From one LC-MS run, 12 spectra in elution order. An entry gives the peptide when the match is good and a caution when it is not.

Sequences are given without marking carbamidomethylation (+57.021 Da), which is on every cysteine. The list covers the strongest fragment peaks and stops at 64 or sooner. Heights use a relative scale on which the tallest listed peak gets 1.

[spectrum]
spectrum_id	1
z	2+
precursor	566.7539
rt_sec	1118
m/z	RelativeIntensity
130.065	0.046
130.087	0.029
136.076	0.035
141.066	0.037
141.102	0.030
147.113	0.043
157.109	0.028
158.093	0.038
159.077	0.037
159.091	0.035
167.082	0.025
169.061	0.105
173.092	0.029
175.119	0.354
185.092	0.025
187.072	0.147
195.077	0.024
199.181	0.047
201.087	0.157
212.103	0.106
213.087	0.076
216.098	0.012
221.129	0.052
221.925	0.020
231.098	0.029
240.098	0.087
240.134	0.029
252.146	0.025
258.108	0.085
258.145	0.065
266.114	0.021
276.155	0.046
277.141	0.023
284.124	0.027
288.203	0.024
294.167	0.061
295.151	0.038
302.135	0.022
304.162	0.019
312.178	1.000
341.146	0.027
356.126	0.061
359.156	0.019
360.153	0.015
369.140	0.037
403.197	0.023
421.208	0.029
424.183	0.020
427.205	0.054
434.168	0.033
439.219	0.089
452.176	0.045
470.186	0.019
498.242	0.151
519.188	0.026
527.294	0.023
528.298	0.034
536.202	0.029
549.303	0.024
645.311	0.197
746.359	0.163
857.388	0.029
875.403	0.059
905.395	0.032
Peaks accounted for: 175.119 [y1], 312.178 [y2], 427.205 [y3], 498.242 [y4], 645.311 [y5], 746.359 [y6], 875.403 [y7], 187.072 [b2], 258.108 [b3], 157.109 [y1-H2O], 158.093 [y1-NH3], 294.167 [y2-H2O], 295.151 [y2-NH3], 857.388 [y7-H2O], 169.061 [b2-H2O], 240.098 [b3-H2O], 369.140 [b4-H2O], 470.186 [b5-H2O], 159.077 [a2], 173.092 [int. AE-CO], 201.087 [int. AE], 213.087 [int. ET-H2O], 231.098 [int. ET], 284.124 [int. AET-H2O], 302.135 [int. AET], 359.156 [int. GAET]
Potential peptides:
- EGAETFADHR - confident
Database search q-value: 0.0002 | Protein: Talin 1 (TLN1, A0A9L0T6A2)

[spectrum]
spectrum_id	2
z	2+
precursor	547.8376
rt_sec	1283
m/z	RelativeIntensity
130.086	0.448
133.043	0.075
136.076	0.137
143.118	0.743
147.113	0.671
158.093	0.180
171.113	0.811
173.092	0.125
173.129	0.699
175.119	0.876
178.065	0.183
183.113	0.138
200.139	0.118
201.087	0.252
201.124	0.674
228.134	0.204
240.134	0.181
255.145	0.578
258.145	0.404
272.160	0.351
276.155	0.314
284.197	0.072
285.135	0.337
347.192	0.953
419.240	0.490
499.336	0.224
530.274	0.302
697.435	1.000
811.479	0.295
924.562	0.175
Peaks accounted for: 175.119 [y1], 499.336 [y4], 697.435 [y6], 811.479 [y7], 924.562 [y8], 171.113 [b2], 284.197 [b3], 158.093 [y1-NH3], 143.118 [a2]
Potential peptides:
- AVLNPTPVKR - confident
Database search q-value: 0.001 | Protein: Rho-related GTP-binding protein RhoG (RHOG, A0A9L0SPL0)

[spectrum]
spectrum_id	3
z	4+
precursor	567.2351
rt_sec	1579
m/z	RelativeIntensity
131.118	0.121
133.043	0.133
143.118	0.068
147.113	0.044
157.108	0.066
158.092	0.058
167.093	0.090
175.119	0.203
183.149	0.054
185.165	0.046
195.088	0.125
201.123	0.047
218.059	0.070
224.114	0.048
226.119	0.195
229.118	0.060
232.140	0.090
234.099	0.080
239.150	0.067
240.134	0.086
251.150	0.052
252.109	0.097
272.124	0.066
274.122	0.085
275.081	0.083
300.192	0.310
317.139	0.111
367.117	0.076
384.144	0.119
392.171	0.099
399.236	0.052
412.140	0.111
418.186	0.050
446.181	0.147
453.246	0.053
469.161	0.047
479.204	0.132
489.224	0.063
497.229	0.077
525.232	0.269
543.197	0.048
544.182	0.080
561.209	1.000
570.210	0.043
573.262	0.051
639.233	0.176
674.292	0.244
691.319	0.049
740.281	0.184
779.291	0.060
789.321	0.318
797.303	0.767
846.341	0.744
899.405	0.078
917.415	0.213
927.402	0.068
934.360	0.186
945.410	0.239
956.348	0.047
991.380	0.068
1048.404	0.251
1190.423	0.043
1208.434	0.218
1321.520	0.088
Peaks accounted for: 175.119 [y1], 232.140 [y2], 392.171 [y3], 479.204 [y4], 639.233 [y5], 740.281 [y6], 797.303 [y7], 934.360 [y8], 991.380 [y9], 1048.404 [y10], 1208.434 [y11], 1321.520 [y12], 317.139 [b2], 446.181 [b3], 561.209 [b4], 674.292 [b5], 789.321 [b6], 846.341 [b7], 945.410 [b8], 157.108 [y1-H2O], 158.092 [y1-NH3], 779.291 [y7-H2O], 1190.423 [y11-H2O], 543.197 [b4-H2O], 544.182 [b4-NH3], 927.402 [b8-H2O], 418.186 [a3], 917.415 [a8], 167.093 [int. GH-CO], 195.088 [int. GH], 201.123 [int. DL-CO], 218.059 [int. CG], 229.118 [int. DL], 252.109 [int. GGH], 272.124 [int. DGV], 274.122 [int. IC], 275.081 [int. CGG], 412.140 [int. CGGH], 133.043 [imm C(cam)]
Potential peptides:
- RCEDLDGVICGGHGTCSCGR - confident
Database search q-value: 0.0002 | Protein: Integrin beta-like protein 1 (ITGBL1, A0A9L0SZM1)

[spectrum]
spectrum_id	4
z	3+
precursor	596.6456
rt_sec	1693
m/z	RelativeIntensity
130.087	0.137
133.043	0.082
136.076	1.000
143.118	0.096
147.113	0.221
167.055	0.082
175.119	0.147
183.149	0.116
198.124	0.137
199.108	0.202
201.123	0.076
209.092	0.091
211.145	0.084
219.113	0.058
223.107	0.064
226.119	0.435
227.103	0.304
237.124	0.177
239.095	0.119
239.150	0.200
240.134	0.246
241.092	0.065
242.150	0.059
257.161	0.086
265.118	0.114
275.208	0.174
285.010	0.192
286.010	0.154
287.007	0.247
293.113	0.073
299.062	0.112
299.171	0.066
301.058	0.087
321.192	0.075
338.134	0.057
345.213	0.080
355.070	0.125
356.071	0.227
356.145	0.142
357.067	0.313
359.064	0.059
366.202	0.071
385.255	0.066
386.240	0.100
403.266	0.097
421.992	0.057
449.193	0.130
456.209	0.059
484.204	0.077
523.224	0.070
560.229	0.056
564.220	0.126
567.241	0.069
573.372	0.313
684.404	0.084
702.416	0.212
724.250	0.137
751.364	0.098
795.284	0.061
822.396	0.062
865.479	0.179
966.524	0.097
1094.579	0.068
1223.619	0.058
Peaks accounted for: 147.113 [y1], 275.208 [y2], 403.266 [y3], 573.372 [y5], 702.416 [y6], 865.479 [y7], 966.524 [y8], 1094.579 [y10], 1223.619 [y11], 211.145 [b2], 751.364 [b7], 822.396 [b8], 130.087 [y1-NH3], 385.255 [y3-H2O], 386.240 [y3-NH3], 684.404 [y6-H2O], 321.192 [b3-H2O], 183.149 [a2], 299.171 [int. GIQ], 338.134 [int. PEE-H2O], 356.145 [int. PEE], 484.204 [int. QPEE], 136.076 [imm Y]
Potential peptides:
- LPQPEEGATYEGIQKK - fairly confident
- IPQPEEGATYEGIQKK - doubtful
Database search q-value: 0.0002
Likely co-fragmented peptide: NSDKDIFGDACDNCR (3+, m/z 596.24): 175.119 [y1], 449.193 [y3], 560.229 [b5], 564.220 [y4], 724.250 [y5], 795.284 [y6]

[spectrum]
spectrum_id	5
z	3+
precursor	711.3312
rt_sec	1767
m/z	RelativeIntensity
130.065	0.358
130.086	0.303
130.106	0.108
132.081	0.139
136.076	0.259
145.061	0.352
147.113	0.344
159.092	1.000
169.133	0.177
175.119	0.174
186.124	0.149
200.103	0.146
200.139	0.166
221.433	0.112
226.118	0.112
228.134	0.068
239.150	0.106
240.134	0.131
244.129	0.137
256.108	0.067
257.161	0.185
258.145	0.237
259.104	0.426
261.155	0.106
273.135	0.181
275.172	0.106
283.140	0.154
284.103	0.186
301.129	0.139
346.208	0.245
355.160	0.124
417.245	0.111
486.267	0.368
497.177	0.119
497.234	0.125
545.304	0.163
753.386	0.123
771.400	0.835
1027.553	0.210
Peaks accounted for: 147.113 [y1], 275.172 [y2], 346.208 [y3], 417.245 [y4], 545.304 [y6], 771.400 [y8], 1027.553 [y11], 145.061 [b2], 259.104 [b3], 130.086 [y1-NH3], 257.161 [y2-H2O], 258.145 [y2-NH3], 753.386 [y8-H2O], 200.103 [int. AQ], 200.139 [int. AK], 273.135 [int. NW-CO], 301.129 [int. NW], 355.160 [int. PEGA], 497.234 [int. PEGAAA], 159.092 [imm W]
Potential peptides:
- SGNWNSTDGWGAKPEGAAAQK - fairly confident
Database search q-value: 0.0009 | Protein: Sorting nexin 9 (SNX9, A0A9L0SRS6)

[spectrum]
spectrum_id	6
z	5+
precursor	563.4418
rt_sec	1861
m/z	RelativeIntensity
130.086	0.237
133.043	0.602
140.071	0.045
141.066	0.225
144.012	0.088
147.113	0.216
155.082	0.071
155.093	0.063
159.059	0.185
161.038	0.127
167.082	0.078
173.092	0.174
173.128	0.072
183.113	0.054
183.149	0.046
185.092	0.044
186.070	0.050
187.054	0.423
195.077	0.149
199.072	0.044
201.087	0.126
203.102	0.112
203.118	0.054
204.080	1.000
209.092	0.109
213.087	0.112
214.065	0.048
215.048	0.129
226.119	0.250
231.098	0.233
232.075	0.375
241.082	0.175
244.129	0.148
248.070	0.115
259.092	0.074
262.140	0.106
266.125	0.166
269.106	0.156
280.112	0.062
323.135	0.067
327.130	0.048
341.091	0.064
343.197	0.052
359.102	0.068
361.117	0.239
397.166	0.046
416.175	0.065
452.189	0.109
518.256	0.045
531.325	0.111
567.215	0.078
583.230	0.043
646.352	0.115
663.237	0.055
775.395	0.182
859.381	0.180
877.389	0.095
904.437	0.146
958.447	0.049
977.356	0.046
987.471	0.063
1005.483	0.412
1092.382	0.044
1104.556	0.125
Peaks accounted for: 147.113 [y1], 262.140 [y2], 531.325 [y4], 646.352 [y5], 775.395 [y6], 904.437 [y7], 1005.483 [y8], 1104.556 [y9], 232.075 [b2], 361.117 [b3], 130.086 [y1-NH3], 244.129 [y2-H2O], 987.471 [y8-H2O], 214.065 [b2-H2O], 133.043 [a1], 204.080 [a2], 173.092 [int. AE-CO], 201.087 [int. AE], 203.102 [int. TE-CO], 213.087 [int. TE-H2O], 231.098 [int. TE], 241.082 [int. EE-H2O], 248.070 [int. SC], 259.092 [int. EE], 266.125 [int. HQ], 269.106 [int. MH], 343.197 [int. DKV], 397.166 [int. MHQ], 416.175 [int. FMH], 452.189 [int. HQAD]
Potential peptides:
- CAEESCFMHQADDKVTEEDRLDK - fairly confident
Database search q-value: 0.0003 | Protein: Complement C3 (C3, A0A9L0RG95)

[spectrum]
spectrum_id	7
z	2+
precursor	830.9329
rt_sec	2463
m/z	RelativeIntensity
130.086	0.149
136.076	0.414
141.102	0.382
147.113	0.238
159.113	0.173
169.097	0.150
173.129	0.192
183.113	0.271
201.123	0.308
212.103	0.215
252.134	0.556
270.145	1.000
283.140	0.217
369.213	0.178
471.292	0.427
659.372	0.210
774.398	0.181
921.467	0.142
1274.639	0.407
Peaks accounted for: 147.113 [y1], 471.292 [y4], 659.372 [y6], 774.398 [y7], 921.467 [y8], 1274.639 [y12], 201.123 [b2], 130.086 [y1-NH3], 183.113 [b2-H2O], 270.145 [b3-H2O], 369.213 [b4-H2O], 173.129 [a2], 141.102 [int. PA-CO], 169.097 [int. PA], 212.103 [int. PN], 283.140 [int. PAN]
Potential peptides:
- ISSVPANAFDSTPNLK - fairly confident
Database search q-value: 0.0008 | Protein: Podocan (PODN, A0A9L0TSA6)

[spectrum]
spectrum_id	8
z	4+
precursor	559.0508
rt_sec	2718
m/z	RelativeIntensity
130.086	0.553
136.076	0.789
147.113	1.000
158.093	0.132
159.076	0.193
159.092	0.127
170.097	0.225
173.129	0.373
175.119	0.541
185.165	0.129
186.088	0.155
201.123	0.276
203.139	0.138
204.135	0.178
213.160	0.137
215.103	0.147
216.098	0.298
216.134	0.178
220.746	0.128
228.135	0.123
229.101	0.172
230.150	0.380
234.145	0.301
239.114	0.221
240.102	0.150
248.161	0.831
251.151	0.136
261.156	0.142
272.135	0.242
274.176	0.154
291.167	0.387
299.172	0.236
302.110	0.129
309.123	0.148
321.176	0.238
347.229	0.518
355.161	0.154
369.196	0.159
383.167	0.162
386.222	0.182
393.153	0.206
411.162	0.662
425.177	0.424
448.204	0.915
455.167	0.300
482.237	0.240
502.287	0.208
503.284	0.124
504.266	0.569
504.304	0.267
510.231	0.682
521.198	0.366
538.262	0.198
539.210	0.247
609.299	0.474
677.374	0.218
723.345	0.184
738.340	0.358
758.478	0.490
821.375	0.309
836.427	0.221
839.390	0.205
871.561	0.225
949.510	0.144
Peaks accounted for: 147.113 [y1], 248.161 [y2], 347.229 [y3], 758.478 [y7], 871.561 [y8], 411.162 [b4], 510.231 [b5], 609.299 [b6], 738.340 [b7], 839.390 [b8], 130.086 [y1-NH3], 230.150 [y2-H2O], 393.153 [b4-H2O], 821.375 [b8-H2O], 383.167 [a4], 482.237 [a5], 299.172 [int. IGQ], 425.177 [int. DATH]
Potential peptides:
- DGTHVVETVDATHIGQLIVTK - confident
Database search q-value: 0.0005 | Protein: Coagulation factor XIII A chain (F13A1, F6UZI2)

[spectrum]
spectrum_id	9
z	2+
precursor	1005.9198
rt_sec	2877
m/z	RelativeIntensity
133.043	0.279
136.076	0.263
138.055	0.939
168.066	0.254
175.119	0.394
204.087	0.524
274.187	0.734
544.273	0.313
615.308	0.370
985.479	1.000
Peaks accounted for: 175.119 [y1], 274.187 [y2], 615.308 [y5], 985.479 [y8], 133.043 [a1]
Potential peptides:
- CEDGGFTCVPLCPEDVR - fairly confident
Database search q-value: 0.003 | Protein: CCN family member 5 (CCN5, F7C1T2)

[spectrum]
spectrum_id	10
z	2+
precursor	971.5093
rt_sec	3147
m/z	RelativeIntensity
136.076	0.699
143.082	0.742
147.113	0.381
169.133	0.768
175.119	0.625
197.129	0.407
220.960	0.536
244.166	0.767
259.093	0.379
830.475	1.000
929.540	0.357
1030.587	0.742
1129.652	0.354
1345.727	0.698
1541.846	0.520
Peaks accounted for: 175.119 [y1], 830.475 [y8], 929.540 [y9], 1030.587 [y10], 1129.652 [y11], 1345.727 [y13], 1541.846 [y15], 143.082 [b2], 169.133 [int. PV-CO], 197.129 [int. PV], 259.093 [int. EE]
Potential peptides:
- AAEEPVSEVTVGVSVLAER - fairly confident
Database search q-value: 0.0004 | Protein: protein kinase C (PRKCD, A0A9L0SNH0)

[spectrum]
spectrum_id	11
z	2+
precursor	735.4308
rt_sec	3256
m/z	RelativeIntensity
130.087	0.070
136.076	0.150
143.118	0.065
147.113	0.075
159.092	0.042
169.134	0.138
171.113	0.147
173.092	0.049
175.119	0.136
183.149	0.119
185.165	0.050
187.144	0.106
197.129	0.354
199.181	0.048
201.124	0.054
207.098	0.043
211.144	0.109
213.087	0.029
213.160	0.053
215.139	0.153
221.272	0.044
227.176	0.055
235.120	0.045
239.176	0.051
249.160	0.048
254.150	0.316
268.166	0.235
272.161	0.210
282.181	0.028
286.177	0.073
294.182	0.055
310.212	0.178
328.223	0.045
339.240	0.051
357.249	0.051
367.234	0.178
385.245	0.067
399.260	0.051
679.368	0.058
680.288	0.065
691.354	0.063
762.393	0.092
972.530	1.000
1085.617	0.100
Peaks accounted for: 175.119 [y1], 691.354 [y6], 762.393 [y7], 972.530 [y9], 1085.617 [y10], 171.113 [b2], 272.161 [b3], 385.245 [b4], 254.150 [b3-H2O], 367.234 [b4-H2O], 143.118 [a2], 357.249 [a4], 173.092 [int. AT], 183.149 [int. LP-CO], 187.144 [int. TL-CO], 197.129 [int. TL-H2O], 199.181 [int. LL-CO], 211.144 [int. LP], 215.139 [int. TL], 227.176 [int. LL], 268.166 [int. ATL-H2O], 282.181 [int. PLA], 286.177 [int. ATL], 310.212 [int. TLL-H2O], 328.223 [int. TLL], 399.260 [int. ATLL]
Potential peptides:
- VATLLPLAATCALR - confident
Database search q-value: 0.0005 | Protein: Maestro heat like repeat family member 1 (MROH1, A0A9L0QY36)

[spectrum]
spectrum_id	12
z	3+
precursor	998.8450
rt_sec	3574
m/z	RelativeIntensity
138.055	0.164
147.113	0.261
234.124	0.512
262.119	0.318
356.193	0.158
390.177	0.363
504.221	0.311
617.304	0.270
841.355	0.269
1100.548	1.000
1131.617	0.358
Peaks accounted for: 147.113 [y1], 1100.548 [y10], 262.119 [b2], 390.177 [b3], 504.221 [b4], 617.304 [b5], 234.124 [a2], 356.193 [int. QNI]
Potential peptides:
- NFQNIFPPSATLHLSNIPPSISEDDLK - tentative

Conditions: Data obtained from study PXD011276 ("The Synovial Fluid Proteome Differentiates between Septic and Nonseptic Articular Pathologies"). Sampled organism(s): Equus caballus. Conditions of this sample: material: synovial fluid; health: healthy; collection: post mortem, abattoir; extract: ProteoMiner low-abundance protein enrichment, on-bead tryptic digest. Peptides were generated by digestion with trypsin. The instrument was Q Exactive.